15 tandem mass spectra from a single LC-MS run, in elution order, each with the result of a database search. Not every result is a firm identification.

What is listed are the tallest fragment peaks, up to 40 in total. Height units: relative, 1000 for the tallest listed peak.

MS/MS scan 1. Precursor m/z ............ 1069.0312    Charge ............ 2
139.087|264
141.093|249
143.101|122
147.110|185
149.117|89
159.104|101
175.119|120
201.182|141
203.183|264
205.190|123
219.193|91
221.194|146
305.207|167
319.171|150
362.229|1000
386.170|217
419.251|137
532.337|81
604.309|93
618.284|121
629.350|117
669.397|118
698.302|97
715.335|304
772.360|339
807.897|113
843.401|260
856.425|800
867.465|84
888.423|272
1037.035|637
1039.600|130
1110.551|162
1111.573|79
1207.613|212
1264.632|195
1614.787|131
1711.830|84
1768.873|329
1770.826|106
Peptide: (itraq8)-GPP(ox)GPM(ox)GPPGLAGPP(ox)GESGR (0.55); (itraq8)-GPP(ox)GP(ox)MGPPGLAGPP(ox)GESGR (0.10); none of these (0.35)
Observed mass: 2136.048 Da
Explained peaks for the leading candidate:
m/z 175.12: y_1
m/z 319.17: y_3
m/z 618.28: y_6
m/z 715.34: y_7
m/z 772.36: y_8
m/z 843.40: y_9
m/z 1110.55: y_12
m/z 1207.61: y_13
m/z 604.31: y_13^2
m/z 1264.63: y_14
m/z 888.42: y_19^2
m/z 362.23: b_1
m/z 629.35: b_4
m/z 698.30: y_7-17
m/z 1614.79: y_18-64
m/z 1711.83: y_19-64
m/z 856.43: y_19-64^2
m/z 1037.04: parent-64^2

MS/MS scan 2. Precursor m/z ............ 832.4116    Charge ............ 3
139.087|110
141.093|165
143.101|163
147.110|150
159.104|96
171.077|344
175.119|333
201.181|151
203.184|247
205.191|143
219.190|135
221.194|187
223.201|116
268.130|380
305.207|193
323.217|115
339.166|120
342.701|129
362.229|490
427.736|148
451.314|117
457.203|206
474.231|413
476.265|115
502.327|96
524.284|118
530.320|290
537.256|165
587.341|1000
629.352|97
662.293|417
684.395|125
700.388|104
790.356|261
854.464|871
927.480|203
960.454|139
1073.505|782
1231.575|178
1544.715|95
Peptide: (itraq8)-GASGPAGPP(ox)GAQGPP(ox)GLQGMP(ox)GER (0.30); none of these (0.70)
Observed mass: 2494.213 Da
Explained peaks:
m/z 175.12: y_1
m/z 474.23: y_4
m/z 662.29: y_6
m/z 790.36: y_7
m/z 960.45: y_9
m/z 1073.51: y_10
m/z 537.26: y_10^2
m/z 457.20: y_4-17
m/z 268.13: int. GPP(ox)
m/z 339.17: int. AGPP(ox)

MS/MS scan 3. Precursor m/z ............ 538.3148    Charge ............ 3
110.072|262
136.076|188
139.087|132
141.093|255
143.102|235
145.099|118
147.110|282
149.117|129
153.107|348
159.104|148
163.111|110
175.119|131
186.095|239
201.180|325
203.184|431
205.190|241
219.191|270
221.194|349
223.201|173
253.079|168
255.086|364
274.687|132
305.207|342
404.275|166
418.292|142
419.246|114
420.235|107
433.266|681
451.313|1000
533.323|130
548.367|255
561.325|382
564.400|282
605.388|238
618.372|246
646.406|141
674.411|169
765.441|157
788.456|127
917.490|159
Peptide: (itraq8)-QQLNEMLK(itraq8) via the M+1 peak (0.99)
Explained intensity: 35%; Observed mass: 1611.923 Da (M+1 peak)
Explained peaks:
m/z 451.31: y_1
m/z 564.40: y_2
m/z 433.27: b_1
m/z 561.33: b_2
m/z 674.41: b_3
m/z 788.46: b_4
m/z 917.49: b_5
m/z 533.32: a_2
m/z 646.41: a_3
m/z 305.21: tag ion

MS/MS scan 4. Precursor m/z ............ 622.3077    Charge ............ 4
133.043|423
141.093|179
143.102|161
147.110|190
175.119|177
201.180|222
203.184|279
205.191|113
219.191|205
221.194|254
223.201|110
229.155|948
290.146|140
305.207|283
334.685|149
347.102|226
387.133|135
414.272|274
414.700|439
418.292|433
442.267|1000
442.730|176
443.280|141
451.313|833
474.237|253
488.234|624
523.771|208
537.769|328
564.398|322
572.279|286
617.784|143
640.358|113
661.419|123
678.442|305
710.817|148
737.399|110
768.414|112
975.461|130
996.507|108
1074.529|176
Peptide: (itraq8)-HPEC(cam)FVC(cam)ADC(cam)NLNLK(itraq8) via the M+1 peak (0.80); (itraq8)-HPEC(cam)FVC(cam)ADC(cam)N(deam)LNLK(itraq8) (0.20)
Observed mass: 2485.202 Da (M+1 peak)
Explained peaks for the leading candidate:
m/z 451.31: y_1
m/z 564.40: y_2
m/z 678.44: y_3
m/z 442.27: b_1
m/z 334.69: b_3^2
m/z 414.70: b_4^2
m/z 975.46: b_5
m/z 488.23: b_5^2
m/z 1074.53: b_6
m/z 537.77: b_6^2
m/z 617.78: b_7^2
m/z 710.82: b_9^2
m/z 661.42: y_3-17
m/z 414.27: a_1
m/z 347.10: int. C(cam)AD
m/z 387.13: int. PEC(cam)
m/z 133.04: immonium C(cam)

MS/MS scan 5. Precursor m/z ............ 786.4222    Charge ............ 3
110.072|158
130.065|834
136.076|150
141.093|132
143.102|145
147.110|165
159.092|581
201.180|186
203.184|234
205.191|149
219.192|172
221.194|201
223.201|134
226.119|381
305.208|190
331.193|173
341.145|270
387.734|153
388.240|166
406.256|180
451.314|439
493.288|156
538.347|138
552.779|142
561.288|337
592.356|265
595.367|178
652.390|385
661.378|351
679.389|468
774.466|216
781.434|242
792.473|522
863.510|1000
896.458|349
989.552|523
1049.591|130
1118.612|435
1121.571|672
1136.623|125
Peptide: (itraq8)-TSVSLAWSVPQDEGGSK(itraq8) via the M+1 peak (0.99)
Explained intensity: 67%; Observed mass: 2356.245 Da (M+1 peak)
Explained peaks:
m/z 451.31: y_1
m/z 538.35: y_2
m/z 595.37: y_3
m/z 652.39: y_4
m/z 781.43: y_5
m/z 896.46: y_6
m/z 1121.57: y_8
m/z 561.29: y_8^2
m/z 406.26: b_1
m/z 493.29: b_2
m/z 592.36: b_3
m/z 679.39: b_4
m/z 792.47: b_5
m/z 863.51: b_6
m/z 1049.59: b_7
m/z 1136.62: b_8
m/z 552.78: y_8-17^2
m/z 661.38: b_4-18
m/z 774.47: b_5-18
m/z 1118.61: b_8-18
m/z 226.12: int. PQ
m/z 341.15: int. PQD
m/z 159.09: immonium W

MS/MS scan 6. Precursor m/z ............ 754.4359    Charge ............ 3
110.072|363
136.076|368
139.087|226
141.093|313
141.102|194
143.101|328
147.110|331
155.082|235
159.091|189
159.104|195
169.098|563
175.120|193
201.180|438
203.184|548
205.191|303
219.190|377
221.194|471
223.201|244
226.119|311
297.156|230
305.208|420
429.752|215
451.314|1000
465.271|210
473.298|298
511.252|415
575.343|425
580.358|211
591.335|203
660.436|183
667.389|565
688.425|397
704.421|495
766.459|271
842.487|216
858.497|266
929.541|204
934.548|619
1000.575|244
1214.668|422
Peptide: (itraq8)-GVNLP(ox)GAAVDLPAVSEK(itraq8) (0.70); none of these (0.30)
Observed mass: 2260.286 Da
Explained peaks:
m/z 451.31: y_1
m/z 580.36: y_2
m/z 667.39: y_3
m/z 766.46: y_4
m/z 934.55: y_6
m/z 575.34: b_3
m/z 688.43: b_4
m/z 858.50: b_6
m/z 929.54: b_7
m/z 1000.58: b_8
m/z 1214.67: b_10
m/z 660.44: a_4

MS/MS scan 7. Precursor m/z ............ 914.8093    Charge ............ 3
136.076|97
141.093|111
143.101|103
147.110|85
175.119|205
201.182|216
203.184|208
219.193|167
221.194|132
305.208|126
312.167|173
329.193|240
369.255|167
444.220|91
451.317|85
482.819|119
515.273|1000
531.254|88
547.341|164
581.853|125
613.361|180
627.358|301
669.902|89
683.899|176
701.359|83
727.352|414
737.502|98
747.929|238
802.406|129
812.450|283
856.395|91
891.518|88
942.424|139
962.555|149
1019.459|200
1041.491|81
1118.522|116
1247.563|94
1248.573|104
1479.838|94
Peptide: (itraq8)-K(itraq8)LNEC(cam)LQEVYEPDWPGR via the M+1 peak (0.99)
Explained intensity: 62%; Observed mass: 2741.406 Da (M+1 peak)
Explained peaks:
m/z 175.12: y_1
m/z 329.19: y_3
m/z 515.27: y_4
m/z 727.35: y_6
m/z 856.40: y_7
m/z 1019.46: y_8
m/z 1118.52: y_9
m/z 1247.56: y_10
m/z 737.50: b_1
m/z 369.26: b_1^2
m/z 482.82: b_3^2
m/z 547.34: b_4^2
m/z 627.36: b_5^2
m/z 683.90: b_6^2
m/z 747.93: b_7^2
m/z 812.45: b_8^2
m/z 312.17: y_3-17
m/z 136.08: immonium Y
m/z 1248.57: y_10 isotope

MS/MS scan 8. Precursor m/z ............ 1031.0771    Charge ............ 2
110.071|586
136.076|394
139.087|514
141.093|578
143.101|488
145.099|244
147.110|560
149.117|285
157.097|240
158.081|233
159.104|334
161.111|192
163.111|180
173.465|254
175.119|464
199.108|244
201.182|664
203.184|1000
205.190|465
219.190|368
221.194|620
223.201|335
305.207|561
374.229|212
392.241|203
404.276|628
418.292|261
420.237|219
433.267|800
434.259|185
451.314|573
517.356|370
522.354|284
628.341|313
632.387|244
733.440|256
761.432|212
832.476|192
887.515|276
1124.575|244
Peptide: (itraq8)-QISQAYEVLSDAK(itraq8) via the M+1 peak (0.99)
Explained intensity: 19%; Protein's organism: Sus scrofa; Observed mass: 2060.140 Da (M+1 peak)
Explained peaks:
m/z 451.31: y_1
m/z 522.35: y_2
m/z 433.27: b_1
m/z 761.43: b_4
m/z 832.48: b_5
m/z 1124.58: b_7
m/z 733.44: a_4
m/z 136.08: immonium Y

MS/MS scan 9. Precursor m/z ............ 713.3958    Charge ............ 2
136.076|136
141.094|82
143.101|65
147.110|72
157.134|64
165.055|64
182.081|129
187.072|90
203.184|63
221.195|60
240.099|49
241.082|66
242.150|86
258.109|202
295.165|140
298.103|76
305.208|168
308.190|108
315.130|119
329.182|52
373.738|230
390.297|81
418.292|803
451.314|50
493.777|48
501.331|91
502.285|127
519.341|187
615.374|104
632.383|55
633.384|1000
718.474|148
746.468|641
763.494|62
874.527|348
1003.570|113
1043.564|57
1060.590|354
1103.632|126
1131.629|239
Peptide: (itraq8)-ITNLQEGAIY (0.99)
Explained intensity: 78%; Observed mass: 1424.777 Da
Explained peaks:
m/z 182.08: y_1
m/z 295.17: y_2
m/z 418.29: b_1
m/z 519.34: b_2
m/z 633.38: b_3
m/z 746.47: b_4
m/z 874.53: b_5
m/z 1003.57: b_6
m/z 1060.59: b_7
m/z 1131.63: b_8
m/z 501.33: b_2-18
m/z 615.37: b_3-18
m/z 1043.56: b_7-17
m/z 390.30: a_1
m/z 718.47: a_4
m/z 1103.63: a_8
m/z 187.07: int. EG
m/z 240.10: int. QE-18
m/z 242.15: int. LQ
m/z 258.11: int. QE
m/z 315.13: int. QEG
m/z 329.18: int. TNL
m/z 136.08: immonium Y

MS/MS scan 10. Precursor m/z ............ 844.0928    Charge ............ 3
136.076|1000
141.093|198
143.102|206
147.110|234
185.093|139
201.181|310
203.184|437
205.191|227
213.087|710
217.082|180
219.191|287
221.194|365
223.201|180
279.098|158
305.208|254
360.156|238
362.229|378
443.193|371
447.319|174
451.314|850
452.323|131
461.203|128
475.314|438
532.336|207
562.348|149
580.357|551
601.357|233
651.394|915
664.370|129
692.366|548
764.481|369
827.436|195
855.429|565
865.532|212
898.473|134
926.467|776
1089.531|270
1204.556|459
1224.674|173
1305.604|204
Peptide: (itraq8)-GIGC(cam)YAYDTPDFTLAEK(itraq8) via the M+1 peak (0.99)
Explained intensity: 75%; Observed mass: 2529.257 Da (M+1 peak)
Explained peaks:
m/z 451.31: y_1
m/z 580.36: y_2
m/z 651.39: y_3
m/z 764.48: y_4
m/z 865.53: y_5
m/z 1224.67: y_8
m/z 362.23: b_1
m/z 475.31: b_2
m/z 532.34: b_3
m/z 692.37: b_4
m/z 855.43: b_5
m/z 926.47: b_6
m/z 1089.53: b_7
m/z 1204.56: b_8
m/z 1305.60: b_9
m/z 562.35: y_2-18
m/z 447.32: a_2
m/z 664.37: a_4
m/z 827.44: a_5
m/z 898.47: a_6
m/z 185.09: int. PD-28
m/z 213.09: int. PD
m/z 217.08: int. DT
m/z 279.10: int. YD
m/z 360.16: int. PDF
m/z 461.20: int. TPDF
m/z 136.08: immonium Y

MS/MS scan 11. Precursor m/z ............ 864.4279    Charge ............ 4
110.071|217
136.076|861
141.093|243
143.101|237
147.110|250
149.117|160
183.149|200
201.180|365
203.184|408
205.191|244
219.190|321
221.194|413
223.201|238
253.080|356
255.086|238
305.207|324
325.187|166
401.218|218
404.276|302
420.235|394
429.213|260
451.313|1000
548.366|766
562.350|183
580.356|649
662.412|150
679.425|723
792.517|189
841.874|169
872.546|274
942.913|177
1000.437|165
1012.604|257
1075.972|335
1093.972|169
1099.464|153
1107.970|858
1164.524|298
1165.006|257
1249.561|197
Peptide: (itraq8)-DSM(ox)TVC(cam)WNRPDSDGGSEIIGYIVEK(itraq8) via the M+2 peak (0.70); (itraq8)-DSMTVC(cam)WNRP(ox)DSDGGSEIIGYIVEK(itraq8) via the M+2 peak (0.10); (itraq8)-DSMTVC(cam)W(ox)NRPDSDGGSEIIGYIVEK(itraq8) via the M+2 peak (0.10)
Observed mass: 3453.682 Da (M+2 peak)
Explained peaks for the leading candidate:
m/z 451.31: y_1
m/z 580.36: y_2
m/z 679.43: y_3
m/z 792.52: y_4
m/z 1012.60: y_6
m/z 420.24: b_1
m/z 841.87: b_11^2
m/z 942.91: b_13^2
m/z 1107.97: b_17^2
m/z 1164.52: b_18^2
m/z 1249.56: b_20^2
m/z 562.35: y_2-18
m/z 662.41: y_3-17
m/z 1099.46: b_17-17^2
m/z 136.08: immonium Y

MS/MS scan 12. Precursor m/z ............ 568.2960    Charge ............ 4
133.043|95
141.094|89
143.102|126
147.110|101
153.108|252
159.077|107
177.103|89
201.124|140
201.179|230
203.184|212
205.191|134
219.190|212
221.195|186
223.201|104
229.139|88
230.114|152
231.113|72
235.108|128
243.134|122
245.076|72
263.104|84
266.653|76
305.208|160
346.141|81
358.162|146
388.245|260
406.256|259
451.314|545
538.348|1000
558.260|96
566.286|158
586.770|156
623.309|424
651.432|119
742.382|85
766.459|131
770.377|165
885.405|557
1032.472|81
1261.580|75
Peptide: (itraq8)-TC(cam)GFDFTGALEDISK(itraq8) via the M+1 peak (0.99)
Explained intensity: 63%; Observed mass: 2269.155 Da (M+1 peak)
Explained peaks:
m/z 451.31: y_1
m/z 538.35: y_2
m/z 651.43: y_3
m/z 766.46: y_4
m/z 406.26: b_1
m/z 566.29: b_2
m/z 623.31: b_3
m/z 770.38: b_4
m/z 885.41: b_5
m/z 1032.47: b_6
m/z 1261.58: b_9
m/z 742.38: a_4
m/z 159.08: int. TG
m/z 201.12: int. IS
m/z 230.11: int. TGA
m/z 235.11: int. FD-28
m/z 243.13: int. LE
m/z 245.08: int. ED
m/z 263.10: int. FD
m/z 358.16: int. LED
m/z 133.04: immonium C(cam)

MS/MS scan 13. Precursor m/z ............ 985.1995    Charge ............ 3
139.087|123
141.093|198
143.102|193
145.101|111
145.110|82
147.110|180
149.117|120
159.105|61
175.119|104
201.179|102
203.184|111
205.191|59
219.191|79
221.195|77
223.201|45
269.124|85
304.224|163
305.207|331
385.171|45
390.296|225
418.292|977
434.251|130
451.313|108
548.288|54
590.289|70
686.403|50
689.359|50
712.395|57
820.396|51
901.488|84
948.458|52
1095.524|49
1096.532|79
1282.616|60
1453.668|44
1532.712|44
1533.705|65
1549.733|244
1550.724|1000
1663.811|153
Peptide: (itraq8)-EPQIEPTADLTGITN(deam)QLITC(cam)K(itraq8) via the M+2 peak (0.25); (itraq8)-EPQIEPTADLTGITNQLITC(cam)K(itraq8) via the M+3 peak (0.20); (itraq8)-EPQIEPTADLTGITNQ(deam)LITC(cam)K(itraq8) via the M+2 peak (0.10); none of these (0.45)
Observed mass: 2952.577 Da (M+2 peak)
Explained peaks for the leading candidate:
m/z 451.31: y_1
m/z 712.40: y_3
m/z 434.25: b_1
m/z 901.49: b_5

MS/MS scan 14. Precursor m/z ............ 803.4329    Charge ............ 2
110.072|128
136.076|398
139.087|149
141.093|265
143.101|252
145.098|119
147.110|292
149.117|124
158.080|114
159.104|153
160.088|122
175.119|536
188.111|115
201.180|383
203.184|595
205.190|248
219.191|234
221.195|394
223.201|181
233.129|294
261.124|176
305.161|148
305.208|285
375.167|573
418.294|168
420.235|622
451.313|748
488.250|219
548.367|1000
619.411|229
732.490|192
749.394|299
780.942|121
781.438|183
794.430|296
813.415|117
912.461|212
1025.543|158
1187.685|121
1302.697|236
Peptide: (itraq8)-GSSFQTVSALFR via the M+2 peak (0.35); (itraq8)-GSSFQ(deam)TVSALFR via the M+1 peak (0.10); none of these (0.55)
Observed mass: 1604.851 Da (M+2 peak)
Explained peaks for the leading candidate:
m/z 175.12: y_1
m/z 912.46: b_6
m/z 305.16: y_2-17

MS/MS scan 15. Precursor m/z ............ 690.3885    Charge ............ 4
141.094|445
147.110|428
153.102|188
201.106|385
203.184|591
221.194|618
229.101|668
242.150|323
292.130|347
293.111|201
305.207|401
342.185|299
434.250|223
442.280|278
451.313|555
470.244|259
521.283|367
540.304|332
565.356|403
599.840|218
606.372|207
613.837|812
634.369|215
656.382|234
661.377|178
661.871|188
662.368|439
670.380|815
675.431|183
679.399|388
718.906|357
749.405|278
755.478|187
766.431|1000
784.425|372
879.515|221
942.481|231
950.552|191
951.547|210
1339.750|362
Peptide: (itraq8)-KIEFEQFLPMLQAISNNK(itraq8) (0.98)
Explained intensity: 63%; Observed mass: 2757.525 Da
Explained peaks:
m/z 451.31: y_1
m/z 565.36: y_2
m/z 679.40: y_3
m/z 766.43: y_4
m/z 879.52: y_5
m/z 950.55: y_6
m/z 661.87: y_9^2
m/z 675.43: b_3
m/z 951.55: b_5
m/z 540.30: b_6^2
m/z 613.84: b_7^2
m/z 1339.75: b_8
m/z 670.38: b_8^2
m/z 718.91: b_9^2
m/z 784.43: b_10^2
m/z 662.37: y_3-17
m/z 749.41: y_4-17
m/z 661.38: b_8-18^2
m/z 201.11: int. PM-28
m/z 229.10: int. PM
m/z 242.15: int. LQ
m/z 342.19: int. LPM
m/z 470.24: int. PMLQ

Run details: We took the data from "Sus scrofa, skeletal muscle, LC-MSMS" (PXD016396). The sample under study is from Sus scrofa domesticus. Weaned piglets were fed a control diet (1.31% lysine), a lysine-deficient diet (0.83%), or a lysine-deficient diet followed by rescue with the control level, to test whether satellite cells and the mTORC1 pathway mediate lysine-driven muscle growth. Longissimus dorsi muscle from day 28 was analysed by 8-plex iTRAQ proteomics, with the three diet groups multiplexed in each run. Experimental condition: run type: fraction series; strain: Duroc x Landrace x Large White crossbred; material: longissimus dorsi skeletal muscle; multiplexed diets: control (1.31% lysine), lysine deficiency (0.83% lysine), lysine rescue, pooled reference; fraction: 14. Peptides were generated by digestion with trypsin. Instrument: Orbitrap Fusion (fragmentation by HCD).